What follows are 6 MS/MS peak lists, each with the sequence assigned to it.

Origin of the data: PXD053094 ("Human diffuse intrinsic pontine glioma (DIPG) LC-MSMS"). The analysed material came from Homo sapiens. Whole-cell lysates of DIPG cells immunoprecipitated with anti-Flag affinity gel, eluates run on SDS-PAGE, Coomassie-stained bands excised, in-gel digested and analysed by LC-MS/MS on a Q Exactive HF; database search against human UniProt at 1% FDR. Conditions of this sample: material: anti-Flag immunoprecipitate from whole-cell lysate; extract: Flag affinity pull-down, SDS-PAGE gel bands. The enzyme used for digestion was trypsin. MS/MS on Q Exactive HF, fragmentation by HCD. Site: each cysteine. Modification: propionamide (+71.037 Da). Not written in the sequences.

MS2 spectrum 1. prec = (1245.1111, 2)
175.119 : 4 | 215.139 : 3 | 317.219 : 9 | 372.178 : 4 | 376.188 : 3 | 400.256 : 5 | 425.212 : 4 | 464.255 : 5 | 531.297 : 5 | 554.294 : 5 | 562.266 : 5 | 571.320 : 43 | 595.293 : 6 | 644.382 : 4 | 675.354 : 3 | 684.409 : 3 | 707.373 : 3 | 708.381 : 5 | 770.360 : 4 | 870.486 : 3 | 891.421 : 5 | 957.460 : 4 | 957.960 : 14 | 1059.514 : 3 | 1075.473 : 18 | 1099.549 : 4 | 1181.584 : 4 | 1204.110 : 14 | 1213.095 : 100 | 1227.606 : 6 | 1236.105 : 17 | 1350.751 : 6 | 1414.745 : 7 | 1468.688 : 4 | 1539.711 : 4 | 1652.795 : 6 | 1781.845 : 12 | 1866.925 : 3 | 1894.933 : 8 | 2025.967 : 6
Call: EIEMASEERPPAQALEIMM(+15.99)GLK
ID confidence: 90%
Lower-ranked matches: none
Elemental formula: C105H177N27O36S3; Intensity explained: 40%; Cleavages seen: 9 of 21; Organism: Homo sapiens
Matched peaks:
175.119 : 4 = ? | 215.139 : 3 = a2 | 317.219 : 9 = y3 | 372.178 : 4 = b3 | 376.188 : 3 = ? | 400.256 : 5 = y4-CH4SO | 425.212 : 4 = ? | 464.255 : 5 = y4 | 531.297 : 5 = y5-CH4SO | 554.294 : 5 = ? | 562.266 : 5 = ? | 571.320 : 43 = ? | 595.293 : 6 = y5 | 644.382 : 4 = y6-CH4SO | 675.354 : 3 = ? | 684.409 : 3 = ? | 707.373 : 3 = ? | 708.381 : 5 = y6 | 770.360 : 4 = b14++ | 870.486 : 3 = ? | 891.421 : 5 = b16++ | 957.460 : 4 = ? | 957.960 : 14 = ? | 1059.514 : 3 = y19++ | 1075.473 : 18 = b9 | 1099.549 : 4 = ? | 1181.584 : 4 = ? | 1204.110 : 14 = ? | 1213.095 : 100 = ? | 1227.606 : 6 = ? | 1236.105 : 17 = parent-H2O++ | 1350.751 : 6 = y13-CH4SO | 1414.745 : 7 = y13 | 1468.688 : 4 = b13 | 1539.711 : 4 = b14 | 1652.795 : 6 = b15 | 1781.845 : 12 = b16 | 1866.925 : 3 = a17 | 1894.933 : 8 = b17 | 2025.967 : 6 = b18

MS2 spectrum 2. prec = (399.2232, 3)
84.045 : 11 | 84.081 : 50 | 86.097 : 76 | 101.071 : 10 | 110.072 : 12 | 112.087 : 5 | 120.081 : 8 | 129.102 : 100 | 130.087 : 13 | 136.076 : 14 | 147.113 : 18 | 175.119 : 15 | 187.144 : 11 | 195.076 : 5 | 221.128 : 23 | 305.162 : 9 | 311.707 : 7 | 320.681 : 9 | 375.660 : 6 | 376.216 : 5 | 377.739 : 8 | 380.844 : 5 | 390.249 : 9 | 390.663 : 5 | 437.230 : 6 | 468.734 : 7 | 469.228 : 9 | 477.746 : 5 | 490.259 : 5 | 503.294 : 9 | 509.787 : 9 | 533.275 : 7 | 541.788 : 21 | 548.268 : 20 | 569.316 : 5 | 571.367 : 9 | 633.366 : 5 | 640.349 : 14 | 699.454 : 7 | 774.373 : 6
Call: IKQEQFM(+15.99)KK
ID confidence: 98%
Lower-ranked matches: none
Elemental formula: C53H90N14O15S; Intensity explained: 60%; Cleavages seen: 4 of 8; Organism: Homo sapiens
Matched peaks:
84.045 : 11 = imm(E-H2O) | 84.081 : 50 = imm(K-NH3) | 86.097 : 76 = imm(L/I) | 101.071 : 10 = imm(Q) | 110.072 : 12 = ? | 112.087 : 5 = ? | 120.081 : 8 = imm(F) | 129.102 : 100 = y1-H2O | 130.087 : 13 = y1-NH3 | 136.076 : 14 = ? | 147.113 : 18 = y1 | 175.119 : 15 = ? | 187.144 : 11 = ? | 195.076 : 5 = ? | 221.128 : 23 = ? | 305.162 : 9 = ? | 311.707 : 7 = ? | 320.681 : 9 = ? | 375.660 : 6 = ? | 376.216 : 5 = ? | 377.739 : 8 = ? | 380.844 : 5 = ? | 390.249 : 9 = ? | 390.663 : 5 = ? | 437.230 : 6 = ? | 468.734 : 7 = y7-H2O++ | 469.228 : 9 = y7-NH3++ | 477.746 : 5 = y7++ | 490.259 : 5 = ? | 503.294 : 9 = ? | 509.787 : 9 = y8-CH4SO++ | 533.275 : 7 = y8-NH3++ | 541.788 : 21 = y8++ | 548.268 : 20 = ? | 569.316 : 5 = y4 | 571.367 : 9 = ? | 633.366 : 5 = ? | 640.349 : 14 = ? | 699.454 : 7 = ? | 774.373 : 6 = ?

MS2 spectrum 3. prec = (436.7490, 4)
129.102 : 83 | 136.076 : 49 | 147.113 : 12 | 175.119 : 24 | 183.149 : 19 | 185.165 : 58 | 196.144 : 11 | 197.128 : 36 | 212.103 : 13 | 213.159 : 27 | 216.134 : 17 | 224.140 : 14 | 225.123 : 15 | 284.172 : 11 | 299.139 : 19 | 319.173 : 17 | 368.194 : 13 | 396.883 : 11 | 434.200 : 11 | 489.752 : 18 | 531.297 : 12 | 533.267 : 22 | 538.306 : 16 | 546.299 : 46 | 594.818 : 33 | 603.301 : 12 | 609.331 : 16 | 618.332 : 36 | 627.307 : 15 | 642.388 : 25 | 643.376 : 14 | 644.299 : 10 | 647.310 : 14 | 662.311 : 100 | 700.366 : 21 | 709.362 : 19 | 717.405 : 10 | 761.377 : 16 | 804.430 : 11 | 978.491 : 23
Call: QLVSKPLSSSVSNNKR
ID confidence: 99%
Lower-ranked matches: none
Elemental formula: C73H130N24O25; Intensity explained: 29%; Cleavages seen: 8 of 15; Organism: Homo sapiens
Matched peaks:
129.102 : 83 = ? | 136.076 : 49 = ? | 147.113 : 12 = ? | 175.119 : 24 = y1 | 183.149 : 19 = ? | 185.165 : 58 = ? | 196.144 : 11 = ? | 197.128 : 36 = ? | 212.103 : 13 = ? | 213.159 : 27 = ? | 216.134 : 17 = ? | 224.140 : 14 = b2-H2O | 225.123 : 15 = b2-NH3 | 284.172 : 11 = ? | 299.139 : 19 = ? | 319.173 : 17 = ? | 368.194 : 13 = ? | 396.883 : 11 = y11+++ | 434.200 : 11 = ? | 489.752 : 18 = y9++ | 531.297 : 12 = y4 | 533.267 : 22 = ? | 538.306 : 16 = ? | 546.299 : 46 = y10++ | 594.818 : 33 = y11++ | 603.301 : 12 = ? | 609.331 : 16 = ? | 618.332 : 36 = y5 | 627.307 : 15 = ? | 642.388 : 25 = ? | 643.376 : 14 = ? | 644.299 : 10 = ? | 647.310 : 14 = ? | 662.311 : 100 = ? | 700.366 : 21 = y6-NH3 | 709.362 : 19 = ? | 717.405 : 10 = y6 | 761.377 : 16 = ? | 804.430 : 11 = y7 | 978.491 : 23 = y9

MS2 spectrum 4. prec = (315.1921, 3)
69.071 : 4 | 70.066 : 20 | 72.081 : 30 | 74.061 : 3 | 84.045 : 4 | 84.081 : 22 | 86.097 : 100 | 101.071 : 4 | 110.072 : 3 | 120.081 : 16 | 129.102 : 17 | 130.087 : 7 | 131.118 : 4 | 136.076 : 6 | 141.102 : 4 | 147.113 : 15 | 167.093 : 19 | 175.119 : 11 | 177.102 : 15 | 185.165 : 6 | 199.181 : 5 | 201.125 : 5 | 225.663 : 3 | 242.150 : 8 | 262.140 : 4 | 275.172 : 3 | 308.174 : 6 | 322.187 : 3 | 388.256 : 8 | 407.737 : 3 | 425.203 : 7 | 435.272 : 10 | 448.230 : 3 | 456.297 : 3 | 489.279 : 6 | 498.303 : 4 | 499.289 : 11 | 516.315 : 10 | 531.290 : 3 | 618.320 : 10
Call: IIVEADRK
ID confidence: 90%
Lower-ranked matches: none
Elemental formula: C41H74N12O13; Intensity explained: 51%; Cleavages seen: 3 of 7; Organism: Homo sapiens
Matched peaks:
69.071 : 4 = ? | 70.066 : 20 = ? | 72.081 : 30 = imm(V) | 74.061 : 3 = y1++ | 84.045 : 4 = imm(E-H2O) | 84.081 : 22 = imm(K-NH3) | 86.097 : 100 = imm(L/I) | 101.071 : 4 = ? | 110.072 : 3 = ? | 120.081 : 16 = ? | 129.102 : 17 = y1-H2O | 130.087 : 7 = y1-NH3 | 131.118 : 4 = ? | 136.076 : 6 = ? | 141.102 : 4 = ? | 147.113 : 15 = y1 | 167.093 : 19 = ? | 175.119 : 11 = ? | 177.102 : 15 = ? | 185.165 : 6 = ? | 199.181 : 5 = a2 | 201.125 : 5 = ? | 225.663 : 3 = ? | 242.150 : 8 = ? | 262.140 : 4 = ? | 275.172 : 3 = ? | 308.174 : 6 = ? | 322.187 : 3 = ? | 388.256 : 8 = ? | 407.737 : 3 = ? | 425.203 : 7 = ? | 435.272 : 10 = ? | 448.230 : 3 = ? | 456.297 : 3 = ? | 489.279 : 6 = y4 | 498.303 : 4 = ? | 499.289 : 11 = ? | 516.315 : 10 = ? | 531.290 : 3 = ? | 618.320 : 10 = y5

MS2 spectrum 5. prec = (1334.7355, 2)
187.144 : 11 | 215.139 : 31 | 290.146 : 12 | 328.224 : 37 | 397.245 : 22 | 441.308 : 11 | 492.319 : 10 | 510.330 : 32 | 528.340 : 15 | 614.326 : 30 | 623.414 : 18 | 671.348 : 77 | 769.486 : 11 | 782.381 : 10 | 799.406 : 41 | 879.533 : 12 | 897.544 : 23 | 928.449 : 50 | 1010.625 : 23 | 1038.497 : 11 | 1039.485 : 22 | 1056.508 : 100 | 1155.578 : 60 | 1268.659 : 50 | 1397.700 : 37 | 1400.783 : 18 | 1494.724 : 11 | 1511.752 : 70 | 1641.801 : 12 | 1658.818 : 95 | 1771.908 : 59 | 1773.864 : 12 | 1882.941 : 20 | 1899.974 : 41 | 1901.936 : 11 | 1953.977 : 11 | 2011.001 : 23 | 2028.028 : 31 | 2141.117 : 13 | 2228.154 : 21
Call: TLILSLQQLFNELVQEQGPNLDR
ID confidence: 90%
Lower-ranked matches: none
Elemental formula: C118H194N32O38; Intensity explained: 95%; Cleavages seen: 18 of 22; Organism: Homo sapiens
Matched peaks:
187.144 : 11 = a2 | 215.139 : 31 = b2 | 290.146 : 12 = y2 | 328.224 : 37 = b3 | 397.245 : 22 = ? | 441.308 : 11 = b4 | 492.319 : 10 = ? | 510.330 : 32 = b5-H2O | 528.340 : 15 = b5 | 614.326 : 30 = y5 | 623.414 : 18 = b6-H2O | 671.348 : 77 = y6 | 769.486 : 11 = b7 | 782.381 : 10 = y7-NH3 | 799.406 : 41 = y7 | 879.533 : 12 = b8-H2O | 897.544 : 23 = b8 | 928.449 : 50 = y8 | 1010.625 : 23 = b9 | 1038.497 : 11 = y9-H2O | 1039.485 : 22 = y9-NH3 | 1056.508 : 100 = y9 | 1155.578 : 60 = y10 | 1268.659 : 50 = y11 | 1397.700 : 37 = y12 | 1400.783 : 18 = b12 | 1494.724 : 11 = y13-NH3 | 1511.752 : 70 = y13 | 1641.801 : 12 = y14-NH3 | 1658.818 : 95 = y14 | 1771.908 : 59 = y15 | 1773.864 : 12 = ? | 1882.941 : 20 = y16-NH3 | 1899.974 : 41 = y16 | 1901.936 : 11 = ? | 1953.977 : 11 = ? | 2011.001 : 23 = y17-NH3 | 2028.028 : 31 = y17 | 2141.117 : 13 = y18 | 2228.154 : 21 = y19

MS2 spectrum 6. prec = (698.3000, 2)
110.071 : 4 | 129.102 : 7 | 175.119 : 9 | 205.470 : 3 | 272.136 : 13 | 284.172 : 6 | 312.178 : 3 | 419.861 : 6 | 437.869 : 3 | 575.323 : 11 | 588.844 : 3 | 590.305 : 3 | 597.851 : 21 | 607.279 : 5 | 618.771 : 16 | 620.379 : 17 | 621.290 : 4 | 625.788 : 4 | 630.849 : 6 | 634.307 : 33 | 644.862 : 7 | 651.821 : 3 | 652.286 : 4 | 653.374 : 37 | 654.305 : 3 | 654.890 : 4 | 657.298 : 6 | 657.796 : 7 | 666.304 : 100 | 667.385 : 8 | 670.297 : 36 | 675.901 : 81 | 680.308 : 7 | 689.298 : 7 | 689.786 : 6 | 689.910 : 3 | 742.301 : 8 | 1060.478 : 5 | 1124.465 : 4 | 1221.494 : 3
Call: RDPEEDGM(+15.99)M(+15.99)KR
ID confidence: 90%
Lower-ranked matches: none
Elemental formula: C53H90N18O22S2; Intensity explained: 32%; Cleavages seen: 3 of 10; Organism: Homo sapiens
Matched peaks:
110.071 : 4 = ? | 129.102 : 7 = ? | 175.119 : 9 = y1 | 205.470 : 3 = ? | 272.136 : 13 = b2 | 284.172 : 6 = ? | 312.178 : 3 = ? | 419.861 : 6 = ? | 437.869 : 3 = ? | 575.323 : 11 = ? | 588.844 : 3 = ? | 590.305 : 3 = y5-CH4SO | 597.851 : 21 = ? | 607.279 : 5 = ? | 618.771 : 16 = ? | 620.379 : 17 = ? | 621.290 : 4 = ? | 625.788 : 4 = ? | 630.849 : 6 = ? | 634.307 : 33 = ? | 644.862 : 7 = ? | 651.821 : 3 = ? | 652.286 : 4 = ? | 653.374 : 37 = ? | 654.305 : 3 = y5 | 654.890 : 4 = ? | 657.298 : 6 = ? | 657.796 : 7 = ? | 666.304 : 100 = parent-CH4SO++ | 667.385 : 8 = ? | 670.297 : 36 = ? | 675.901 : 81 = ? | 680.308 : 7 = ? | 689.298 : 7 = parent-H2O++ | 689.786 : 6 = parent-NH3++ | 689.910 : 3 = ? | 742.301 : 8 = b6 | 1060.478 : 5 = y9-CH4SO | 1124.465 : 4 = y9 | 1221.494 : 3 = b10